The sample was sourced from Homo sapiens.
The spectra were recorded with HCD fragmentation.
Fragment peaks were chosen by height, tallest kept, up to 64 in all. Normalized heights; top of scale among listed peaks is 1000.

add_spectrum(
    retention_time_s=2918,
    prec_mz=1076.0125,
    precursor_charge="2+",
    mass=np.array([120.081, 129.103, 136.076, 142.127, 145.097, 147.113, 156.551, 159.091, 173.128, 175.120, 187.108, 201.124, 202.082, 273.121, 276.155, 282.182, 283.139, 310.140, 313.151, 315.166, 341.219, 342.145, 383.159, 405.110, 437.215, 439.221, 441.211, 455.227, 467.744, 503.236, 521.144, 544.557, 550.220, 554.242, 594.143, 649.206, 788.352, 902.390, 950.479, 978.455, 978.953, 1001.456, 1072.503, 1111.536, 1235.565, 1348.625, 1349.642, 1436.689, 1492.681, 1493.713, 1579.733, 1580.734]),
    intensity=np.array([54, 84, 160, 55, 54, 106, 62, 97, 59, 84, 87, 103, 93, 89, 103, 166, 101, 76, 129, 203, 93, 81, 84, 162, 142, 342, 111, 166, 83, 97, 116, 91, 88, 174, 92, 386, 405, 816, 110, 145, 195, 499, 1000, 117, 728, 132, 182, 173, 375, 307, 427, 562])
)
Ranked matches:
* VSINSASGSLYAVNSFDYEK, 90%
Formula: C95H143N23O34 | Calculated mass: 2150.0168 Da | From protein: Protocadherin alpha-C2 (PCDHAC2, Q9Y5I4) | Location: 522-541 | Taxon: Homo sapiens | Residues the ladder does not order: V1-S2, I3-A6, G8-S9, S15-F16
Fragment matches: {"147.113": "y1", "276.155": "y2", "439.221": "y3", "554.242": "y4", "788.352": "y6", "902.390": "y7", "1001.456": "y8", "1072.503": "y9", "1235.565": "y10", "1348.625": "y11", "1492.681": "y13", "1579.733": "y14", "187.108": "b2", "129.103": "y1-18", "282.182": "b3-18", "1580.734": "b16-17", "173.128": "int SI-28", "201.124": "int SI", "202.082": "int NS", "273.121": "int NSA", "315.166": "int SIN", "120.081": "imm(F)", "136.076": "imm(Y)"}